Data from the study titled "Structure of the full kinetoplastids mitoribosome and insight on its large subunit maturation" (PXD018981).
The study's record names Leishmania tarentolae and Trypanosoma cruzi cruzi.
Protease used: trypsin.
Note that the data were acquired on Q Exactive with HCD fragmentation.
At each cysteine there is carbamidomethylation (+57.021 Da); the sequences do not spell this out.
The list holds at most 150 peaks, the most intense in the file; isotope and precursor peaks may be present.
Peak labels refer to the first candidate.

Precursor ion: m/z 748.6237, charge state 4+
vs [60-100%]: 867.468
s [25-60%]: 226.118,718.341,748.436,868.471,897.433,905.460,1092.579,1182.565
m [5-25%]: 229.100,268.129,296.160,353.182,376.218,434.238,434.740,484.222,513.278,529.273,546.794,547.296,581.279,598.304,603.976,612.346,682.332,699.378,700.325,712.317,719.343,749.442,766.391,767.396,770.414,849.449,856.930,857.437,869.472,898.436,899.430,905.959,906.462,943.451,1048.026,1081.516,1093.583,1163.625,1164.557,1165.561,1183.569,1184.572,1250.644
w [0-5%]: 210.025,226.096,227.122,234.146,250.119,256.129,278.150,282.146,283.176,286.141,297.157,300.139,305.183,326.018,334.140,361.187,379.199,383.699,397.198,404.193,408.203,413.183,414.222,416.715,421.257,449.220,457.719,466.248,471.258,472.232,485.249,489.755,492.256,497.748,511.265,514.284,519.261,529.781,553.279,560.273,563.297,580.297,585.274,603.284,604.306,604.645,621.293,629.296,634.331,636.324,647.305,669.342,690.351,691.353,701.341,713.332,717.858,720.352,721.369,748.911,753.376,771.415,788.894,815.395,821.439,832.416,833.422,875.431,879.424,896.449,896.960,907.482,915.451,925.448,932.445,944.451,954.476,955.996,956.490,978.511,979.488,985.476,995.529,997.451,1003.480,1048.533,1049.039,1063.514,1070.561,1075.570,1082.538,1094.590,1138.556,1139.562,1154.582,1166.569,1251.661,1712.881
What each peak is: internal-PQ (226.118), internal-PQ iso1 (227.122), internal-PM (229.100), y2 (234.146), internal-SPA (256.129), internal-PST-18 (268.129), internal-TPP-18 (278.150), internal-PSP (282.146), b3 (283.176), internal-PST (286.141), internal-TPP (296.160), internal-APQ (297.157), internal-PAM (300.139), y3 (305.183), internal-PSPA (353.182), y4 (376.218), b8^2 (383.699), internal-PMPS (413.183), y9^2 (434.238), y9^2 iso1 (434.740), b9^2 (449.220), internal-PSPAM (484.222), y10-17^2 (489.755), internal-PASVH (492.256), b10^2 (497.748), b5 (511.265), y5 (513.278), y5 iso1 (514.284), y11^2 (546.794), y11^2 iso1 (547.296), internal-PPTTY (560.273), internal-PASVHA (563.297), b6-17 (581.279), internal-PAMPST (585.274), b6 (598.304), y18^3 (603.976), y18^3 iso1 (604.306), y18^3 iso2 (604.645), y6 (612.346), internal-PPTTYS (647.305), y7 (699.378), b8 (766.391), b8 iso1 (767.396), y8 (770.414), y8 iso1 (771.415), y17^2 (856.930), y17^2 iso1 (857.437), y9 (867.468), y9 iso1 (868.471), y9 iso2 (869.472), b9-18 (879.424), b9 (897.433), b9 iso1 (898.436), y18^2 (905.460), y18^2 iso1 (905.959), y18^2 iso2 (906.462), y10 (995.529), y21^2 (1048.026), y21^2 iso1 (1048.533), y21^2 iso2 (1049.039), b11-18 (1063.514), b11 (1081.516), y11 (1092.579), y11 iso1 (1093.583), y11 iso2 (1094.590), y12 (1163.625), b12-18 (1164.557), b12-18 iso1 (1165.561), b12-18 iso2 (1166.569), b12 (1182.565), b12 iso1 (1183.569), b12 iso2 (1184.572), y13 (1250.644)
Match: GKPMPSPAMPSTPPTTYSAPQPASVHAASK
P(correct): 0.99
Not ruled out: none
Modified residues: none
Formula: C131H207N35O41S2
Calculated monoisotopic mass: 2990.4630 Da
Precursor error: +0.9 ppm
Intensity explained: 67%
Bond coverage: 21 of 29
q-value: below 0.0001
Protein: Dihydrolipoamide acetyltransferase component of pyruvate dehydrogenase complex (LtaPh_0501900, A0A640K9E7)
Location: 138-167
Species: Leishmania tarentolae
Neutral mass: 2990.466 Da
Residues the ladder does not order: G1-P3, M4-P5, P7-A8, P14-Y17, S29-K30